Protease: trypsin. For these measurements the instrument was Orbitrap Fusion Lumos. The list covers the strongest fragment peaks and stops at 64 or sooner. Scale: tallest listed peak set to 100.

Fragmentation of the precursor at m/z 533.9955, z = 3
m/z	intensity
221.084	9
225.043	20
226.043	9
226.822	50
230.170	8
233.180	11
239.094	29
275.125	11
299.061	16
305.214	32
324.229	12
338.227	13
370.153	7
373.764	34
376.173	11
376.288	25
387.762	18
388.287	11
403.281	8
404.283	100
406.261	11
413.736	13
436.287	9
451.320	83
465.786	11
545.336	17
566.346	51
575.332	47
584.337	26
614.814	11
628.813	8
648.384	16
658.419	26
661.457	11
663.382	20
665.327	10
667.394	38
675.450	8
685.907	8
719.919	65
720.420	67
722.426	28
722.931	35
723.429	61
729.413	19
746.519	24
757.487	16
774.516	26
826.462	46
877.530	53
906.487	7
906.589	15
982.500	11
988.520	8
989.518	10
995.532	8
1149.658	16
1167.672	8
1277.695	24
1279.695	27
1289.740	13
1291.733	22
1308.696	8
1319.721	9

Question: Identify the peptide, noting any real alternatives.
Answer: (tmtpro)-RTLVPYDK(tmtpro)
Reliability: high

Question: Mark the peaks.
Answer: 451.320 = y1 | 566.346 = y2 | 575.332 = b7++ | 826.462 = y4 | 305.214 = whole tag | 658.419 = b3-NH3 | 774.516 = b4 | 746.519 = a4 | 729.413 = y3 | 387.762 = b4++ | 545.336 = b2-NH3 | 1149.658 = b7 | 757.487 = b4-NH3 | 413.736 = y4++ | 338.227 = b3++ | 436.287 = b5++ | 675.450 = b3
Likely also present: (tmtpro)-VMQSMTHHPLTDK(tmtpro) (4+, m/z 534.04): 663.382 = b3 | 667.394 = y3 | 877.530 = y5 | 982.500 = b6